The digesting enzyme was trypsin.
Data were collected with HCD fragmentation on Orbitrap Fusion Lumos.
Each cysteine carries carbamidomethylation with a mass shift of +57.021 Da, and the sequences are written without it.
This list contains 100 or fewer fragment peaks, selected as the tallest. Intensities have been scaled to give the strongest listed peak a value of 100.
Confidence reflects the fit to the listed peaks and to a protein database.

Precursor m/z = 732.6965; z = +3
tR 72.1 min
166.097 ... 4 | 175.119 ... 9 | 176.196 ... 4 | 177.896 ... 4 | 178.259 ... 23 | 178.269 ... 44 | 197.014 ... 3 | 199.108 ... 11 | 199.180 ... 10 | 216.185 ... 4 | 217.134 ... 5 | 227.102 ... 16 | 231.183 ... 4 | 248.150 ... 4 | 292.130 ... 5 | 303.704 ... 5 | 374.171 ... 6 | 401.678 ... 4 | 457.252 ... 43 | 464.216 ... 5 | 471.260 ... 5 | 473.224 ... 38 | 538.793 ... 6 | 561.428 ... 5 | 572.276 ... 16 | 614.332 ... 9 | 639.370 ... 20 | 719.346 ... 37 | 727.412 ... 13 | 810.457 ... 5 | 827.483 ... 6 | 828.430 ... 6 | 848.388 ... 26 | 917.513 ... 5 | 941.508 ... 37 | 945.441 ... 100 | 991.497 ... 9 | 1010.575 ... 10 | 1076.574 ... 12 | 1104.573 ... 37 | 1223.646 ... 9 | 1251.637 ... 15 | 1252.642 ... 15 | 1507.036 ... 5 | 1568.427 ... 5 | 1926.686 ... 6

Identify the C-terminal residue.
Residue: arginine (R).

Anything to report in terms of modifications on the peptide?
No modifications to list.

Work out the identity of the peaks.
175.119: y1+, 457.252: y4+, 572.276: y5+, 719.346: y6+, 848.388: y7+, 945.441: y8+, 473.224: y8++, 614.332: b5+, 727.412: b6+, 941.508: b8+, 471.260: b8++, 1104.573: b9+, 1251.637: b10+, 464.216: y8-H2O++, 199.180: a2+, 1076.574: a9+, 1223.646: a10+, 199.108: PE-CO internal, 227.102: PE internal, 374.171: FPE internal, 1252.642: b10+ iso1

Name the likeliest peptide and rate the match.
ILYSHLVDYFPEFDGPQR
Certainty: 99%

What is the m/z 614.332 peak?
The identity of the m/z 614.332 peak is b5+: the first 5 residues (ILYSH), charge 1+.